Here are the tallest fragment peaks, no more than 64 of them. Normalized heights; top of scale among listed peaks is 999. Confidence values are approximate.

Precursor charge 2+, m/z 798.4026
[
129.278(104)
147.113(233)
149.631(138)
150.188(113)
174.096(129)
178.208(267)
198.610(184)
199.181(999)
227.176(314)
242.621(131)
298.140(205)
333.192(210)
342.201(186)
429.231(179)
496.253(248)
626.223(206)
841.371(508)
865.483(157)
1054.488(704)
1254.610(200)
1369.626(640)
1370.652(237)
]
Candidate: LLDSINVEESYWK
Reliability: 99%
Elemental formula: C73H110N16O24; Bond coverage: 8 of 12; Protein match: Calcyclin-binding protein (LOC113492383, A0A7E5VBK1); Species: Trichoplusia ni; Neutral mass: 1594.791 Da; Residues the ladder does not order: N6-V7, E8-S10
Peak assignments: 147.113: y1 | 199.181: a2 | 227.176: b2 | 333.192: y2 | 342.201: b3 | 429.231: b4 | 496.253: y3 | 841.371: y6 | 1054.488: y8 | 1254.610: y10 | 1369.626: y11

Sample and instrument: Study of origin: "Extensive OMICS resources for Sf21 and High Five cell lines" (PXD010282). Species listed for the study: Spodoptera frugiperda and Trichoplusia ni. Conditions of this sample: strain: High Five; material: cells; extract: tryptic peptides, high pH reversed-phase prefractionated; method: MaxQuant Andromeda peak list, HCD FTMS. Enzyme: trypsin. Where isotope peaks gave a fragment's charge, it was converted to its singly charged m/z.